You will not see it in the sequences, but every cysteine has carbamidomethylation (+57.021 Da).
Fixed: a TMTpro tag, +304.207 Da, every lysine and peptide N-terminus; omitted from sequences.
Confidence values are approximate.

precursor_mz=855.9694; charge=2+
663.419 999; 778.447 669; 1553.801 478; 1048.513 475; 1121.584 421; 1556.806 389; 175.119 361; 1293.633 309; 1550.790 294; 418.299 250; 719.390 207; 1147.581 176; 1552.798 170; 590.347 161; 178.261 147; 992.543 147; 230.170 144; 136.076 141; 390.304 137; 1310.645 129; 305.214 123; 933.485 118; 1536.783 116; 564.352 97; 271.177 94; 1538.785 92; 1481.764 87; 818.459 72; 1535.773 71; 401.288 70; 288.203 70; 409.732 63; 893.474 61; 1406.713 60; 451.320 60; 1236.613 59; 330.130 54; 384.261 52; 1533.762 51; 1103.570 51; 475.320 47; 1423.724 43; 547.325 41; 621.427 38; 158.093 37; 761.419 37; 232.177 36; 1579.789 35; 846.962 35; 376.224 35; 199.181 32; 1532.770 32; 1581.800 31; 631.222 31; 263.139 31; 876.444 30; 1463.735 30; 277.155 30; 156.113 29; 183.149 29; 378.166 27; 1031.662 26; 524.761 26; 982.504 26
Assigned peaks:
immonium Y: 136.076
y1-NH3: 158.093
y1: 175.119
internal VY: 263.139
y2-NH3: 271.177
internal YL: 277.155
y2: 288.203
cleaved tag: 305.214
internal VDD: 330.130
internal VYL: 376.224
internal DVY: 378.166
y3-NH3: 384.261
a1: 390.304
y3: 401.288
b1: 418.299
b2: 475.320
y4-NH3: 547.325
y4: 564.352
b3: 590.347
y5: 663.419
b4: 719.390
y6-NH3: 761.419
y6: 778.447
b5: 818.459
prec-H2O++: 846.962
y7-NH3: 876.444
y7: 893.474
b6: 933.485
y8: 992.543
b7: 1048.513
y9-H2O: 1103.570
y9: 1121.584
b8: 1147.581
y10: 1236.613
y11: 1293.633
b9: 1310.645
b10: 1423.724
Proposed peptide: LGDEVDDVYLIR
Probability correct: 0.99
Monoisotopic mass: 1709.9161 Da; Precursor mass error: +4.8 ppm; Intensity explained: 69%; Backbone bonds with an ion: 11 of 11; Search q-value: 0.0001; From protein: G-rich sequence factor 1 (Grsf1, Q8C5Q4); Location: 141-152; Residues whose order the peaks leave open: none

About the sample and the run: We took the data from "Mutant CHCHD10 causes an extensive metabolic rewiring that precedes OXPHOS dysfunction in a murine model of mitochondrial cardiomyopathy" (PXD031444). The sample was obtained from Mus musculus. Heart tissue was minced, homogenized and lysed in 9 M urea, 50 mM Tris pH 8 with phosphatase and protease inhibitors. LC-MS/MS was run on an Orbitrap Fusion Lumos. Sample conditions: material: heart. Enzyme used for proteolysis: trypsin. Instrument used: Orbitrap Fusion Lumos. Fragmentation used: HCD.